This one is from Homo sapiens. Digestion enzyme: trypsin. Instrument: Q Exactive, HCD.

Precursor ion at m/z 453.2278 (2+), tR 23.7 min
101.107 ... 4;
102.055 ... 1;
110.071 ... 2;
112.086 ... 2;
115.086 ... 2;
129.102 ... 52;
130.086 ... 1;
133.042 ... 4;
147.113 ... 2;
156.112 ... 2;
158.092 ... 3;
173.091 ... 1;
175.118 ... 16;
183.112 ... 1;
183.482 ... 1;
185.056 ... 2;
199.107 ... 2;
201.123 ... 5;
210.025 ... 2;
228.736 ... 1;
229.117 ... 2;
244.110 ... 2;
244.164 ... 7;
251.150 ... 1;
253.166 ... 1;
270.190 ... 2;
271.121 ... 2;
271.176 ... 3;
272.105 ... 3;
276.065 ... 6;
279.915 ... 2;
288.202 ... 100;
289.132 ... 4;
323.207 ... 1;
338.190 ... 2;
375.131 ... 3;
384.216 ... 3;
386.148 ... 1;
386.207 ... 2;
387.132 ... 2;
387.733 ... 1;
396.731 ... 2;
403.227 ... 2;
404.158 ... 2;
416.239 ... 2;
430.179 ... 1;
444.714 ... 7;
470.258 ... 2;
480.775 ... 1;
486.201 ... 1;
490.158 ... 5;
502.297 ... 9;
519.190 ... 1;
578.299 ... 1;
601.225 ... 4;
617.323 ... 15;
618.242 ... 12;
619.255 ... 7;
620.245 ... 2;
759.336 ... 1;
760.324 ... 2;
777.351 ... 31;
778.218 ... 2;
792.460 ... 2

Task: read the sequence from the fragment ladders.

The precursor has m/z 453.2278 and charge 2+, which gives a neutral mass of 904.441 Da.

y series, C-terminal end first, starting from the mass of water plus a proton (19.018):
y1 175.118: +156.100 = R
y2 288.202: +113.084 = L/I
y3 403.227: +115.025 = D
y4 502.297: +99.070 = V
y5 617.323: +115.026 = D
y6 777.351: +160.028 = C(+57.02)
Gap between the last y ion and the whole peptide (MH+): 128.10 = K

b ladder, starting at 1.007 for a proton, read from the N-terminus:
b2 289.132: +288.125 = a gap that could be C(+57.02) + K
b3 404.158: +115.026 = D

The peptide that matches is KC[Carbamidomethyl]DVDIR, with a calculated mass of 904.444 Da. Telling L from I takes more than these masses.

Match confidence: 99%
Identified fragments: y1 175.118, y2 288.202, y3 403.227, y4 502.297, y5 617.323, y6 777.351, b2 289.132, b3 404.158, y1-NH3 158.092, y2-H2O 270.190, y2-NH3 271.176, y6-H2O 759.336, y6-NH3 760.324, b2-H2O 271.121, b2-NH3 272.105, b3-H2O 386.148, b3-NH3 387.132, b4-NH3 486.201, b5-NH3 601.225, a1 101.107, parent-NH3++ 444.714, int. DI-CO 201.123, int. DI 229.117, int. C[Carbamidomethyl]D 276.065, int. C[Carbamidomethyl]DV 375.131, int. C[Carbamidomethyl]DVD 490.158, R-NH3 immonium 112.086, C(cam) immonium 133.042